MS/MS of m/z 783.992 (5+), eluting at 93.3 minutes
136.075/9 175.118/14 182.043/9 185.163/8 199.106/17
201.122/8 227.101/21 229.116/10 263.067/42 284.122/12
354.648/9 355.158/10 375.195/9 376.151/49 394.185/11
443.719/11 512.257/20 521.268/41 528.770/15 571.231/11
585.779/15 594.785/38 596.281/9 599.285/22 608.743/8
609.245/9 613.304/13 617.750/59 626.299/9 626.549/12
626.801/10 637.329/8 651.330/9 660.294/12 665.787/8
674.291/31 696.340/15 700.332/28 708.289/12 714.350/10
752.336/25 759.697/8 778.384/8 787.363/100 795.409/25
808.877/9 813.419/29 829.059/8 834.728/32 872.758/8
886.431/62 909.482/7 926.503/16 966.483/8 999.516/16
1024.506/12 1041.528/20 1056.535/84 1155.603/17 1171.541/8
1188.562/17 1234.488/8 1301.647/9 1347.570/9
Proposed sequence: QTHFVTVLDM(+15.99)LLPEGATDHYFTDLVGLVSTSHAER
Confidence in the match: very high
PTMs: oxidation on M10; Chemical formula: C174H267N45O56S; Cleavages seen: 19 of 34; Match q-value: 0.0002; Protein's organism: Saccharomyces cerevisiae
Ions assigned:
* 787.363 = y7
* 1056.535 = y10
* 886.431 = y8
* 376.151 = internal-LDM(+15.99)
* 263.067 = internal-DM(+15.99)
* 521.268 = b9++
* 594.785 = b10++
* 834.728 = y23+++
* 813.419 = b7
* 700.332 = y6
* 795.409 = b7-H2O
* 599.285 = y5
* 227.101 = internal-PE
* 1041.528 = b9
* 512.257 = y4
* 1155.603 = y11
* 1188.562 = b10
* 199.106 = internal-PE-CO
* 926.503 = b8
* 999.516 = y9
* 585.779 = b10-H2O++
* 696.340 = b6-H2O
* 528.770 = y10++
* 175.118 = y1
* 613.304 = b5
* 284.122 = internal-PEG
* 1024.506 = b9-NH3
* 443.719 = y8++
* 571.231 = internal-PEGATD
* 394.185 = y7++
* 229.116 = internal-LD
* 355.158 = internal-PEGA
* 714.350 = b6
* 375.195 = y3
* 651.330 = b11++
* 596.281 = b5-NH3
* 1301.647 = b11
* 136.075 = imm(Y)
* 1171.541 = b10-NH3
* 966.483 = y17++
* 201.122 = internal-VT
* 909.482 = b8-NH3

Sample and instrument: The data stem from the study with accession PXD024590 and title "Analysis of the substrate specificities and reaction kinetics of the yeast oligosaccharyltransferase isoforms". Species of origin: Saccharomyces cerevisiae. Conditions of this sample: strain: BY4742 derivative; material: purified oligosaccharyltransferase complex; genotype: OST3 complex only (ost6 deletion, OST3 overexpression, OST4-1D4 tag); extract: tryptic peptides, EndoH deglycosylated. Peptides were produced with trypsin as the protease. Fragmentation: HCD; instrument: Q Exactive.